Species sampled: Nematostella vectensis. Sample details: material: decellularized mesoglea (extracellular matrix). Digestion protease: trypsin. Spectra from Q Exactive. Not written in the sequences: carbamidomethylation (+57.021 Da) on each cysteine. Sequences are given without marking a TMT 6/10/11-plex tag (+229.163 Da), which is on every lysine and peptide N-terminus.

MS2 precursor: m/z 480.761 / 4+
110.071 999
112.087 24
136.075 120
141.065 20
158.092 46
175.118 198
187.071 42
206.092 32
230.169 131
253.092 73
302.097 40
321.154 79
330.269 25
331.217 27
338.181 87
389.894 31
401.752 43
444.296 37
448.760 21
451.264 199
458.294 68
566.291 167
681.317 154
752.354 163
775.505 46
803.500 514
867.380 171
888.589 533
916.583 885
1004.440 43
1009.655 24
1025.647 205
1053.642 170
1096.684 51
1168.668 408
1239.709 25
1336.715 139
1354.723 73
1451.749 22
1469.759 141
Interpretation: TDKLHDADDLYR
Reliability: 0.99
Runners-up: nothing close
Elemental formula: C78[13C]8H136N20[15N]2O27
Matched intensity: 94%
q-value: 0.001
Protein's organism: Nematostella vectensis
Order not shown by the fragments: D2-K3
Ion assignments: imm(H) 110.07; b4 916.58; a4 888.59; b3 803.50; b6 1168.67; a5 1025.65; y3 451.26; y1 175.12; y7 867.38; b5 1053.64; y4 566.29; y6 752.35; y5 681.32; b9 1469.76; b8-18 1336.72; tag ion 230.17; imm(Y) 136.08; y2 338.18; y2-17 321.15; int. HD 253.09; b8 1354.72; a3 775.51; y1-17 158.09; y8 1004.44; int. DA 187.07; int. DAD 302.10; b1 331.22; b7 1239.71; imm(R-17) 112.09; b9-18 1451.75